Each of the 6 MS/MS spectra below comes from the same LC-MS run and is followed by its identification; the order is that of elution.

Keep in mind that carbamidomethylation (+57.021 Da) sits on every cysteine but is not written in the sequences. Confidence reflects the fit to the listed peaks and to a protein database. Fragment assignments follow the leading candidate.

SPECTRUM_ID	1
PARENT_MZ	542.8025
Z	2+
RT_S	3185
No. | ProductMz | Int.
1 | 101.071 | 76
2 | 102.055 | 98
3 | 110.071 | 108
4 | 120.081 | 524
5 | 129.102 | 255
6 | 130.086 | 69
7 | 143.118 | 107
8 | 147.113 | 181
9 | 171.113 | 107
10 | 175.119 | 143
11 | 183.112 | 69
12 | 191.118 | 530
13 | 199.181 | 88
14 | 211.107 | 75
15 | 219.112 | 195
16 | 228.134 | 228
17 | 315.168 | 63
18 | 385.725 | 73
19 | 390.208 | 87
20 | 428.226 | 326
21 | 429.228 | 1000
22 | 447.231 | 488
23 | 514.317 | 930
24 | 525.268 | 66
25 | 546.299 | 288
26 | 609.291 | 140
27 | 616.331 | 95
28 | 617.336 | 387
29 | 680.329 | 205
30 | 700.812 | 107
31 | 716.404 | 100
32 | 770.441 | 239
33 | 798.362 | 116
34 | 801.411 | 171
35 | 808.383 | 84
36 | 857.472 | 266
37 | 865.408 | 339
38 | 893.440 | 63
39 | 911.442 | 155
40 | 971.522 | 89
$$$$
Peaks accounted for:
* 857.472 = y8
* 129.102 = y1-H2O
* 770.441 = y7
* 228.134 = b2
* 147.113 = y1
* 971.522 = y9
* 211.107 = b2-NH3
* 385.725 = y7++
* 130.086 = y1-NH3
* 315.168 = b3
Top hit: LNSPNDVVVK
Confidence: 90%
Elemental formula: C47H81N13O16
Error: -1.8 ppm
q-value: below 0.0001
Looks chimeric with: EKPQEGEIVAVGSGAR (3+), giving y1 175.119, y4 390.208, y5 447.231, y6 546.299, y7 617.336, y8 716.404, b7 798.362, b8 911.442

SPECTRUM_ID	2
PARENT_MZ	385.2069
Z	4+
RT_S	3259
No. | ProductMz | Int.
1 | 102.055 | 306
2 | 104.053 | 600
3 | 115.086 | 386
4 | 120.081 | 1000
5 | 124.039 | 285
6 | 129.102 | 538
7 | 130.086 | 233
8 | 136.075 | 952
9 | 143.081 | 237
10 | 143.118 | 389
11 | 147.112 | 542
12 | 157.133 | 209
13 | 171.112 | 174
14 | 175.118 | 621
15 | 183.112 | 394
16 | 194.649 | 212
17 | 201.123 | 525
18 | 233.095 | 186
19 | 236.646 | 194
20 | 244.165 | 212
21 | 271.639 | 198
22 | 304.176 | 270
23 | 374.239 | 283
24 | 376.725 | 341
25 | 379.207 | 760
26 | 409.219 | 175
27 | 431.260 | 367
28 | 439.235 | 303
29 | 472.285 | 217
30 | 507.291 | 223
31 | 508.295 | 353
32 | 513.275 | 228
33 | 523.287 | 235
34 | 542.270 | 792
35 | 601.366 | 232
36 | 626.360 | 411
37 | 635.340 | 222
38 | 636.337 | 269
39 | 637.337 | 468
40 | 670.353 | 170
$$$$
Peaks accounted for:
* 120.081 = Imm-F
* 147.112 = y1
* 129.102 = y1-H2O
* 431.260 = y5
* 102.055 = Imm-E
* 439.235 = b7++
* 374.239 = y4
* 304.176 = b2
* 130.086 = y1-NH3
* 513.275 = precursor+++
* 635.340 = b5
Top hit: FRPPHLEETGGGIK
Confidence: 90%
Elemental formula: C69H108N20O20
Error: -4.1 ppm
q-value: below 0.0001

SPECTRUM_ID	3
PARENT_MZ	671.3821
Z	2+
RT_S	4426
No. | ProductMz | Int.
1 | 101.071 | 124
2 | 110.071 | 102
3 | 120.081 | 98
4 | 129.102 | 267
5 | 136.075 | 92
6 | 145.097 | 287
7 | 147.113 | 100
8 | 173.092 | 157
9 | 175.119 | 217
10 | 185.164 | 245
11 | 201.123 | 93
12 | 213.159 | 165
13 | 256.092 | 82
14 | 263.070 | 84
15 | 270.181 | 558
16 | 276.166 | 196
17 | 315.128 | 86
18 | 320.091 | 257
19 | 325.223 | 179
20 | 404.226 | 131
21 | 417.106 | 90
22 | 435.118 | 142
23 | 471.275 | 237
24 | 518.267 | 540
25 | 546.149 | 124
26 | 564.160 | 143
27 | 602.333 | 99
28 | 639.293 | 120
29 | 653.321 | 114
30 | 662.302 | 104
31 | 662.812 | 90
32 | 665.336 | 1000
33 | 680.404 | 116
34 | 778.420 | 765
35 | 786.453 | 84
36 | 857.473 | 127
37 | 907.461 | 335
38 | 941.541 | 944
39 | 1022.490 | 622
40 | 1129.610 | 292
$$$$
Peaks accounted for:
* 941.541 = y8
* 270.181 = b3
* 1129.610 = y10
* 129.102 = y1-H2O
* 185.164 = a2
* 471.275 = y8++
* 213.159 = b2
* 147.113 = y1
Top hit: VLGMPVEEALRK
Confidence: 90%
Elemental formula: C59H104N16O17S
Error: +0.8 ppm
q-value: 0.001
Looks chimeric with: DGM[Oxidation]DELFNQTR (2+), giving y1 175.119, y2 276.166, b3 320.091, y3 404.226, b4 435.118, y4 518.267, b5 564.160, y5 665.336, y6 778.420, y7 907.461, y8 1022.490

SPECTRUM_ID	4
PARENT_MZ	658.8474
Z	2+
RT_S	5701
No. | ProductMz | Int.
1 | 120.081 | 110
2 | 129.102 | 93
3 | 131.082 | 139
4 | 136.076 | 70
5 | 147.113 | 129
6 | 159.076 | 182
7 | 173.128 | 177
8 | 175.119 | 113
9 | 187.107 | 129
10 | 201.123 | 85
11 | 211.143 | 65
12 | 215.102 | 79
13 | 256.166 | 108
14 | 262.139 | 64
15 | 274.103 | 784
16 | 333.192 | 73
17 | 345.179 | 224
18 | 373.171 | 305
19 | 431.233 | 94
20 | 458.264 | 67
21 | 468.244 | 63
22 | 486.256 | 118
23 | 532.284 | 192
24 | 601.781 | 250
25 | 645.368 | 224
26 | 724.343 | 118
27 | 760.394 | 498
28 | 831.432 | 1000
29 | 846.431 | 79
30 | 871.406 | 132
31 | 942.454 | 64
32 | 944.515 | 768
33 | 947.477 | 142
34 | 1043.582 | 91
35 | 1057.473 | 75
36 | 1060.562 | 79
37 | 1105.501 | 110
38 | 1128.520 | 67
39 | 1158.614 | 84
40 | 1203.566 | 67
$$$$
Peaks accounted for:
* 831.432 = y8
* 274.103 = b3
* 944.515 = y9
* 760.394 = y7
* 373.171 = b4
* 345.179 = a4
* 645.368 = y6
* 532.284 = y5
* 159.076 = b2
* 131.082 = a2
* 187.107 = DV-CO internal
* 486.256 = b5
* 175.119 = y1
* 431.233 = y4
* 1043.582 = y10
* 1158.614 = y11
* 215.102 = DV internal
* 458.264 = a5
* 468.244 = b5-H2O
Top hit: SADVLADLTNAAR
Confidence: 99%
Elemental formula: C54H93N17O21
Error: +5.4 ppm
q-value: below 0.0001
Looks chimeric with: AAILTEIDNSLR (2+), giving b3 256.166, y7 846.431, y8 947.477, y9 1060.562

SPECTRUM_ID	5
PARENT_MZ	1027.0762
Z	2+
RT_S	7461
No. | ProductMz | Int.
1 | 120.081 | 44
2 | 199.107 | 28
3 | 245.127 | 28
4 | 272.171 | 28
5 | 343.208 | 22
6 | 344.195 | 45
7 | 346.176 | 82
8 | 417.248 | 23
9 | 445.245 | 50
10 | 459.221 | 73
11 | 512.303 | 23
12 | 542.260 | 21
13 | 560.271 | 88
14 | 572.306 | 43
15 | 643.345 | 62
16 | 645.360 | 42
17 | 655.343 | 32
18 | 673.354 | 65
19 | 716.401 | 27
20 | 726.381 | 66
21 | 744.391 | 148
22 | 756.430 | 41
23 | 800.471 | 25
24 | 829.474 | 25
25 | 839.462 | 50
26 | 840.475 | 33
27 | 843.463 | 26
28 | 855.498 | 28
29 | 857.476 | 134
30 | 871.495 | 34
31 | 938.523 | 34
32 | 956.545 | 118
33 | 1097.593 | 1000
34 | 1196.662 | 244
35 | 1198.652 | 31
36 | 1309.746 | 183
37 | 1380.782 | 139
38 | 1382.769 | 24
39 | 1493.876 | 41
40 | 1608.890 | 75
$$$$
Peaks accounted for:
* 1097.593 = y11
* 1196.662 = y12
* 1309.746 = y13
* 744.391 = b7
* 1380.782 = y14
* 857.476 = b8
* 956.545 = b9
* 560.271 = b5
* 346.176 = b3
* 1608.890 = y16
* 459.221 = PFVD internal
* 726.381 = b7-H2O
* 673.354 = b6
* 643.345 = PFVDLA internal
* 839.462 = b8-H2O
* 445.245 = b4
* 344.195 = PFV internal
* 120.081 = Imm-F
* 572.306 = PFVDL internal
* 645.360 = a6
* 1493.876 = y15
* 871.495 = y9
* 655.343 = b6-H2O
* 199.107 = b2
* 245.127 = PF internal
* 272.171 = y2
* 716.401 = a7
* 417.248 = a4
* 343.208 = y3
* 542.260 = b5-H2O
Top hit: TPFVDLALVPEAGSSLLAPR
Confidence: 85%
Runners-up: TPFVDLALVPEAASSLVAPR 15%
Elemental formula: C94H153N23O28
Error: +6.0 ppm
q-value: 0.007

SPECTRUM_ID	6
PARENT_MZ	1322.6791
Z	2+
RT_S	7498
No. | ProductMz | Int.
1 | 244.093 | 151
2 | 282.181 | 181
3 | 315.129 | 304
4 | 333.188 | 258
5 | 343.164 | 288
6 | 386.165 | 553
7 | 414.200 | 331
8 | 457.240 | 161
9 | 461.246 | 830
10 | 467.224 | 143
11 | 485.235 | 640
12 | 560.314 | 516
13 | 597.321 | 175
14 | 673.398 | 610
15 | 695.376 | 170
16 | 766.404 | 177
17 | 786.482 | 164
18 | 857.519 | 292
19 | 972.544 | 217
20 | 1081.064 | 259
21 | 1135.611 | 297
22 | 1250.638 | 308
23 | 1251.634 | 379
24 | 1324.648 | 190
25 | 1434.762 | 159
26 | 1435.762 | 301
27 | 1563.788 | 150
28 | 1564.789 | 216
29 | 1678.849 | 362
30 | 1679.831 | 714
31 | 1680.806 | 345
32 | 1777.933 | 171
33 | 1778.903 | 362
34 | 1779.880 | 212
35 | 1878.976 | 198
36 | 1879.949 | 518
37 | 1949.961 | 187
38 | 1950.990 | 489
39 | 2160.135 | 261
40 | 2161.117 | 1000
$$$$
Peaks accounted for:
* 461.246 = y5
* 485.235 = b5
* 673.398 = y7
* 386.165 = DQAA internal
* 560.314 = y6
* 1251.634 = y12 isotope
* 1678.849 = y16
* 414.200 = b4
* 1250.638 = y12
* 315.129 = DQA internal
* 1135.611 = y11
* 857.519 = y9
* 343.164 = b3
* 2160.135 = y21
* 333.188 = y3
* 972.544 = y10
* 1564.789 = y15 isotope
* 1878.976 = y18
* 1949.961 = y19
* 282.181 = API internal
* 766.404 = b8
* 597.321 = PIATVD internal
* 695.376 = b7
* 786.482 = y8
* 457.240 = a5
* 1434.762 = y14
* 244.093 = DQ internal
* 1563.788 = y15
* 467.224 = b5-H2O
Top hit: VDQAAPIATVDELADYDAIIVGAGTR
Confidence: 99%
Elemental formula: C115H186N30O41
Error: +1.7 ppm
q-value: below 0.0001

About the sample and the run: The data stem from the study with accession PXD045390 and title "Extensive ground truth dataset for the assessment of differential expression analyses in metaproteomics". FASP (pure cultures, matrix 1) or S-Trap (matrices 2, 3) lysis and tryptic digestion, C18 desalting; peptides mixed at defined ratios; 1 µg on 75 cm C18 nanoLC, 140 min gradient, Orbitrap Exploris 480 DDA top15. For digestion, trypsin was used. Instrument = Orbitrap Exploris 480; fragmentation = HCD.